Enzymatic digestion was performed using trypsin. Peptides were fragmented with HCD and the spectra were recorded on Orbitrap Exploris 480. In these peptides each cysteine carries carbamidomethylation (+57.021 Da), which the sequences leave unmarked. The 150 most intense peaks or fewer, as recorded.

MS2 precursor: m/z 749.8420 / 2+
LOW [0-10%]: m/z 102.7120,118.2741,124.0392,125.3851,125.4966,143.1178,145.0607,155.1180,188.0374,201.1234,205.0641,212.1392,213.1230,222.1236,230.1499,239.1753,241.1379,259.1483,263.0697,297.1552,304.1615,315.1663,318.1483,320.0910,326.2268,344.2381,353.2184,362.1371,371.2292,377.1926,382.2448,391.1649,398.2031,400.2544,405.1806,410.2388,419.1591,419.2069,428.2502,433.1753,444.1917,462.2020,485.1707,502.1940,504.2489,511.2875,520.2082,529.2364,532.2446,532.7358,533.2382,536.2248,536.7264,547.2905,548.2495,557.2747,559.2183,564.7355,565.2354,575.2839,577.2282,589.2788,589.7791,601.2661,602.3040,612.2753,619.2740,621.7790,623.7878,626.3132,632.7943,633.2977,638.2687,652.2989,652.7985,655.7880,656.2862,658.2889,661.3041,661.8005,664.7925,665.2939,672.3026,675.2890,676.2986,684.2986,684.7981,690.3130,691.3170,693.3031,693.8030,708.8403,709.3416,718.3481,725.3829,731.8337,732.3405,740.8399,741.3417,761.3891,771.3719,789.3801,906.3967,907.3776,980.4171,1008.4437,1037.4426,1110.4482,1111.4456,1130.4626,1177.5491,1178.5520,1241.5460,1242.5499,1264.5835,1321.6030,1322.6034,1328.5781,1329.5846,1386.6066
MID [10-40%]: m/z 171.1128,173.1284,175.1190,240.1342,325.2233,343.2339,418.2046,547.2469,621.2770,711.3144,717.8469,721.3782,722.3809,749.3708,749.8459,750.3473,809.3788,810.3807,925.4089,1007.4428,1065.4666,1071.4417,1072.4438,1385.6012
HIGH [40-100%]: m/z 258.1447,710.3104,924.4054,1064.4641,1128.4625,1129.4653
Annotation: 175.1190 -> y1+; 304.1615 -> y2+; 418.2046 -> y3+; 547.2469 -> y4+; 710.3104 -> y5+; 809.3788 -> y6+; 924.4054 -> y7+; 1071.4417 -> y8+; 536.2248 -> y8++; 1128.4625 -> y9+; 564.7355 -> y9++; 1241.5460 -> y10+; 621.2770 -> y10++; 1328.5781 -> y11+; 664.7925 -> y11++; 1385.6012 -> y12+; 693.3031 -> y12++; 171.1128 -> b2+; 258.1447 -> b3+; 371.2292 -> b4+; 428.2502 -> b5+; 575.2839 -> b6+; 690.3130 -> b7+; 789.3801 -> b8+; 529.2364 -> y4-H2O+; 906.3967 -> y7-H2O+; 907.3776 -> y7-NH3+; 1007.4428 -> y8-CH4SO+; 1064.4641 -> y9-CH4SO+; 1110.4482 -> y9-H2O+; 1111.4456 -> y9-NH3+; 532.7358 -> y9-CH4SO++; 1177.5491 -> y10-CH4SO+; 589.2788 -> y10-CH4SO++; 612.2753 -> y10-H2O++; 1264.5835 -> y11-CH4SO+; 632.7943 -> y11-CH4SO++; 655.7880 -> y11-H2O++; 1321.6030 -> y12-CH4SO+; 661.3041 -> y12-CH4SO++; 684.2986 -> y12-H2O++; 240.1342 -> b3-H2O+; 353.2184 -> b4-H2O+; 410.2388 -> b5-H2O+; 511.2875 -> b6-CH4SO+; 557.2747 -> b6-H2O+; 626.3132 -> b7-CH4SO+; 672.3026 -> b7-H2O+; 725.3829 -> b8-CH4SO+; 771.3719 -> b8-H2O+; 143.1178 -> a2+; 230.1499 -> a3+; 343.2339 -> a4+; 400.2544 -> a5+; 547.2905 -> a6+; 761.3891 -> a8+; 717.8469 -> p-CH4SO++; 740.8399 -> p-H2O++; 749.8459 -> p++; 145.0607 -> GS internal; 173.1284 -> SL-CO internal; 201.1234 -> SL internal; 205.0641 -> GM[+15.9949] internal; 263.0697 -> M[+15.9949]D internal; 315.1663 -> GSLG internal; 318.1483 -> LGM[+15.9949] internal; 320.0910 -> GM[+15.9949]D internal; 362.1371 -> M[+15.9949]DV internal; 405.1806 -> SLGM[+15.9949] internal; 419.1591 -> GM[+15.9949]DV internal; 433.1753 -> LGM[+15.9949]D internal; 241.1379 -> b3-H2O+ iso1; 259.1483 -> b3+ iso1; 344.2381 -> a4+ iso1; 419.2069 -> y3+ iso1; 533.2382 -> y9-CH4SO++ iso1; 536.7264 -> y8++ iso1; 548.2495 -> y4+ iso1; 565.2354 -> y9++ iso1; 589.7791 -> y10-CH4SO++ iso1; 621.7790 -> y10++ iso1; 633.2977 -> y11-CH4SO++ iso1; 656.2862 -> y11-H2O++ iso1; 661.8005 -> y12-CH4SO++ iso1; 665.2939 -> y11++ iso1; 684.7981 -> y12-H2O++ iso1; 691.3170 -> b7+ iso1; 693.8030 -> y12++ iso1; 711.3144 -> y5+ iso1; 718.3481 -> p-CH4SO++ iso1; 741.3417 -> p-H2O++ iso1; 750.3473 -> p++ iso1; 810.3807 -> y6+ iso1; 925.4089 -> y7+ iso1; 1008.4437 -> y8-CH4SO+ iso1; 1065.4666 -> y9-CH4SO+ iso1; 1072.4438 -> y8+ iso1; 1129.4653 -> y9+ iso1; 1130.4626 -> y9+ iso2; 1178.5520 -> y10-CH4SO+ iso1; 1242.5499 -> y10+ iso1; 1322.6034 -> y12-CH4SO+ iso1; 1329.5846 -> y11+ iso1; 1386.6066 -> y12+ iso1
Best hit: IGSLGM[+15.9949]DVYENER
Match probability: 99%
Modifications: oxidation on M6; Monoisotopic mass: 1497.6770 Da; Explained intensity: 86%; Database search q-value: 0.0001; Neutral mass: 1497.669 Da; Residues whose order the peaks leave open: none